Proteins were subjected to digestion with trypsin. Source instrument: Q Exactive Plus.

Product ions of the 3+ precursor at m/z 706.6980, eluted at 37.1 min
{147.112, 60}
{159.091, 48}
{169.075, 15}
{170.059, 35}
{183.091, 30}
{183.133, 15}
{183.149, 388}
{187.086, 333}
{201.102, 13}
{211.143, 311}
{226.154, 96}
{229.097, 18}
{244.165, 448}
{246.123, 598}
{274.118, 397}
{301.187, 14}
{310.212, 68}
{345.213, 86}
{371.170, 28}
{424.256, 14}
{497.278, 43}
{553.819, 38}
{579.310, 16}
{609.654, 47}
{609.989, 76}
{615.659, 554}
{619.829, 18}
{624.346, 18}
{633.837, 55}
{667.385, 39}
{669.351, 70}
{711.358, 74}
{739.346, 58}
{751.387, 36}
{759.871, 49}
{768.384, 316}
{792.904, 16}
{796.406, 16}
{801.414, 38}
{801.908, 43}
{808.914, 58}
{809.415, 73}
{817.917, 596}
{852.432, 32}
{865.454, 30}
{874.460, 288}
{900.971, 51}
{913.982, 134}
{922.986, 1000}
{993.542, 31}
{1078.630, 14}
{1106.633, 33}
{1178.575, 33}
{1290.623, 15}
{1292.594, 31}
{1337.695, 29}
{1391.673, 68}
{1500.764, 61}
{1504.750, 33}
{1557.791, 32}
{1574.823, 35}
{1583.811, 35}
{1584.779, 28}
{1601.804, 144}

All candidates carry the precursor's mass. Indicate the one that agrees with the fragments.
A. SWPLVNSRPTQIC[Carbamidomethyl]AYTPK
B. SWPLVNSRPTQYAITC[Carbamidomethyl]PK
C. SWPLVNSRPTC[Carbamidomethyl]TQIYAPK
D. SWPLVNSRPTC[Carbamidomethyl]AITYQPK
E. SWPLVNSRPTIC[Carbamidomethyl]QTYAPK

Answer: A
b and y ions matched to peaks: 15 for A, 13 for B, 10 for C, 11 for D and 11 for E.

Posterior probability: 98%
Identified fragments:
147.112	y(1)
244.165	y(2)
345.213	y(3)
579.310	y(5)
739.346	y(6)
852.432	y(7)
1178.575	y(10)
711.358	y(12)^2
768.384	y(13)^2
817.917	y(14)^2
874.460	y(15)^2
922.986	y(16)^2
615.659	y(16)^3
274.118	b(2)
371.170	b(3)
633.837	b(11)^2
226.154	y(2)-H2O
759.871	y(13)-NH3^2
808.914	y(14)-H2O^2
809.415	y(14)-NH3^2
865.454	y(15)-H2O^2
913.982	y(16)-H2O^2
246.123	a(2)
183.149	internal PL-CO
211.143	internal PL
310.212	internal PLV
424.256	internal PLVN
667.385	internal PLVNSR
159.091	immonium W